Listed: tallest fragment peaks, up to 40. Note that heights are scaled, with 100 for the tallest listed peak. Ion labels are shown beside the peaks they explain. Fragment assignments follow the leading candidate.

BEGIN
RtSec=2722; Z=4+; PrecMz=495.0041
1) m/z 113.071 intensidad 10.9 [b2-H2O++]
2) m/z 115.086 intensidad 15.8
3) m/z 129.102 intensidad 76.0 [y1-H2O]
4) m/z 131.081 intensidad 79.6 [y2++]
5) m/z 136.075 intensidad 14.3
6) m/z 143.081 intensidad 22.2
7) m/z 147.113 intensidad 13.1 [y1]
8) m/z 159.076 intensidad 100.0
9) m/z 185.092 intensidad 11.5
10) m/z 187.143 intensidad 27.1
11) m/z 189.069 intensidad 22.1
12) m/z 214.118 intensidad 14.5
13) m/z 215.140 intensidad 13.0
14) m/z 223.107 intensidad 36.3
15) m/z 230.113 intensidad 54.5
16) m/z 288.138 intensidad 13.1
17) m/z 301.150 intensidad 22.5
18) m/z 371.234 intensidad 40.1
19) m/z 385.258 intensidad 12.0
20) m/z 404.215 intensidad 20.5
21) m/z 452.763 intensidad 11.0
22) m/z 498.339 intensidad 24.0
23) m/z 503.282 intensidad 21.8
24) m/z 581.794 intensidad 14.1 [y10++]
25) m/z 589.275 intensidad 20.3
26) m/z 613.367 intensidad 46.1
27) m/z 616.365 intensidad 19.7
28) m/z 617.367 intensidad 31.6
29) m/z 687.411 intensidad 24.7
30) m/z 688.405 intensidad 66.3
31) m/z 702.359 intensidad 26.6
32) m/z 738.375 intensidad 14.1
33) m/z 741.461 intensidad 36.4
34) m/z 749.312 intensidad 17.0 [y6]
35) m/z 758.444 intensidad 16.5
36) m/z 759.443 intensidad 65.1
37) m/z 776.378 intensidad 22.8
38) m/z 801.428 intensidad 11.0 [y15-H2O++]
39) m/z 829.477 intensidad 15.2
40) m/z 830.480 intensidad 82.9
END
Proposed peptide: KNDLTGSVTAIKPDEM(+15.99)NK
Confidence: about even, 60%
Lower-ranked matches: none
Likely interfering peptide: SAAAALVGAEK, 2+, precursor 494.28. Ions: b2 = 159.076 | b3 = 230.113 | b4 = 301.150 | y4 = 404.215 | y5 = 503.282 | y6 = 616.365 | y8 = 758.444 | y9 = 829.477

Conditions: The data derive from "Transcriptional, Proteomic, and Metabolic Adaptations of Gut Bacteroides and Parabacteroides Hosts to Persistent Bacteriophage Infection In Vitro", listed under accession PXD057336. Cleaved with trypsin. MS instrument: Orbitrap Exploris 480 | fragmentation: HCD.